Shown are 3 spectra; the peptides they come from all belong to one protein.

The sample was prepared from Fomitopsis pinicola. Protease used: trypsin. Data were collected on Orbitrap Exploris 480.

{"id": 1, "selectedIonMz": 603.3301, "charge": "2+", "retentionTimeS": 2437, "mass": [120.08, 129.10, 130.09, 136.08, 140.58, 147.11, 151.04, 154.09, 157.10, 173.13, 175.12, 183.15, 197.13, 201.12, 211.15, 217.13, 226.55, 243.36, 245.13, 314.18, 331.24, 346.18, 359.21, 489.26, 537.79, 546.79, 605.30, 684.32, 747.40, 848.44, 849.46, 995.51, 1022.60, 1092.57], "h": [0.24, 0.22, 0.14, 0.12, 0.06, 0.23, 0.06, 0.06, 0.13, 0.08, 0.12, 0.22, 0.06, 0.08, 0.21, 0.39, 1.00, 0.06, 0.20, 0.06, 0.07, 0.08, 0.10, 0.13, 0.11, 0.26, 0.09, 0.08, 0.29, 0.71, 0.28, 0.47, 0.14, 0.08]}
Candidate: LPFTSSNQAIK (very high, 99%)
What each peak is: 120.08 is immonium F | 129.10 is y1-H2O | 130.09 is y1-NH3 | 147.11 is y1 | 183.15 is a2 | 211.15 is b2 | 217.13 is internal PF-CO | 245.13 is internal PF | 331.24 is y3 | 346.18 is internal PFT | 489.26 is y9-H2O^2+ | 537.79 is y10-H2O^2+ | 546.79 is y10^2+ | 747.40 is y7 | 848.44 is y8 | 995.51 is y9 | 1092.57 is y10

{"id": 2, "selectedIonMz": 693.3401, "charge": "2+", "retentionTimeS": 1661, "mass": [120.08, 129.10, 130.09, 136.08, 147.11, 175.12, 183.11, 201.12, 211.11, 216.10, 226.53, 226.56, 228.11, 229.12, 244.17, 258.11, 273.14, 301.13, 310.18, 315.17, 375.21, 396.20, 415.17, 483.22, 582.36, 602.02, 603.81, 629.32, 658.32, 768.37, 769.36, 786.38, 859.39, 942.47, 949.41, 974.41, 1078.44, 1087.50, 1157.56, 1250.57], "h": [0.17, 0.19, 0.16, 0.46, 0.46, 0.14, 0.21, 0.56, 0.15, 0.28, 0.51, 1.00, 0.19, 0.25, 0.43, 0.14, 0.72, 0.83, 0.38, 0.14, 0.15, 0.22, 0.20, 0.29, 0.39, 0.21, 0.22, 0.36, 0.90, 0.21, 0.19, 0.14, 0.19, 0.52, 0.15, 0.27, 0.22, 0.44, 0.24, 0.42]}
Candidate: EVSQGVQPGEMPK (very high, 99%)
What each peak is: 129.10 is y1-H2O | 130.09 is y1-NH3 | 147.11 is y1 | 201.12 is a2 | 211.11 is b2-H2O | 229.12 is b2 | 244.17 is y2 | 315.17 is internal VSQ | 375.21 is y3 | 415.17 is internal PGEM | 483.22 is b5-H2O | 658.32 is y6 | 768.37 is y7-H2O | 769.36 is y7-NH3 | 786.38 is y7 | 942.47 is y9 | 1157.56 is y11
Probably mixed in: HYIDYEQEYK (2+, m/z 694.31): 301.13 is b2 | 310.18 is y2 | 859.39 is y6 | 949.41 is b7 | 974.41 is y7 | 1078.44 is b8 | 1087.50 is y8 | 1250.57 is y9

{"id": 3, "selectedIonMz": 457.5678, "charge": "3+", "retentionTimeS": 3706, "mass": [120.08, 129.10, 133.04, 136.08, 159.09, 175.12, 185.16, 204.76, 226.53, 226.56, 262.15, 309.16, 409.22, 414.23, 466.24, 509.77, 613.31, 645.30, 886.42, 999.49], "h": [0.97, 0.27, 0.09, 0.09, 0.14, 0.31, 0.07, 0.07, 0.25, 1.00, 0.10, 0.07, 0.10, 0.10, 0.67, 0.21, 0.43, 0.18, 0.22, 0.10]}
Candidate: AGDKIC(cam)LFGFSR (very high, 99%)
What each peak is: 120.08 is immonium F | 133.04 is immonium C(cam) | 175.12 is y1 | 262.15 is y2 | 409.22 is y3 | 414.23 is internal GDKI | 466.24 is y4 | 613.31 is y5 | 645.30 is b6 | 886.42 is y7 | 999.49 is y8

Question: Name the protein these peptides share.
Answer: T6SS Phospholipase effector Tle1-like catalytic domain-containing protein (FOMPIDRAFT_1022395, S8FQ71, Fomitopsis schrenkii).

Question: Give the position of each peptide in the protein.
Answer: AGDKICLFGFSR (123-134), LPFTSSNQAIK (210-220), EVSQGVQPGEMPK (247-259).

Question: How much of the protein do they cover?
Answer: 7% of the sequence (36 out of 524 residues).